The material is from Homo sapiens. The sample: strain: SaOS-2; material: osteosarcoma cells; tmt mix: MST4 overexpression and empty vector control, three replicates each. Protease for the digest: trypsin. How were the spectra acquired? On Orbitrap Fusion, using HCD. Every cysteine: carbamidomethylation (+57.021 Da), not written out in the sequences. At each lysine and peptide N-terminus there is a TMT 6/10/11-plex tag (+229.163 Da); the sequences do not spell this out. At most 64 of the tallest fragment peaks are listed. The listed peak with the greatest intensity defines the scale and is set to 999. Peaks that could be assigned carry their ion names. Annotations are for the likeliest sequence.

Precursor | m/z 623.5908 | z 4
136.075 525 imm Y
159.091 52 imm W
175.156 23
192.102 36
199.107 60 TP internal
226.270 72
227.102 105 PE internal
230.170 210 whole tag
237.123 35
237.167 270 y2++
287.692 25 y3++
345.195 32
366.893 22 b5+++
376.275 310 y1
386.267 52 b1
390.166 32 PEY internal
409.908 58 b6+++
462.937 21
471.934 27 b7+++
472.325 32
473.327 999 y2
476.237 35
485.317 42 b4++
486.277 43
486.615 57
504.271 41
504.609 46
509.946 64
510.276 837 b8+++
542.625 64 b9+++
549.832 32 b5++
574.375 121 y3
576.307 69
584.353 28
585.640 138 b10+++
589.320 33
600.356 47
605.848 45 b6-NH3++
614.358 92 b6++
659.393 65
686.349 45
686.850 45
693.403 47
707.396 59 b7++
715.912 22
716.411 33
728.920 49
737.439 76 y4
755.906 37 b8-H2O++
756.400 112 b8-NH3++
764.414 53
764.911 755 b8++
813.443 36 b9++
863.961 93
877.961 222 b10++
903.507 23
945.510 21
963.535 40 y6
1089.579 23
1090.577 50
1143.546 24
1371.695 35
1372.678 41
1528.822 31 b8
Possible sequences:
  RPKEEEWDPEYTPK: 99%
PTMs: only the fixed ones | Elemental formula: C105[13C]12H178N23[15N]3O33 | Precursor mass error: -0.9 ppm | Observed mass: 2490.334 Da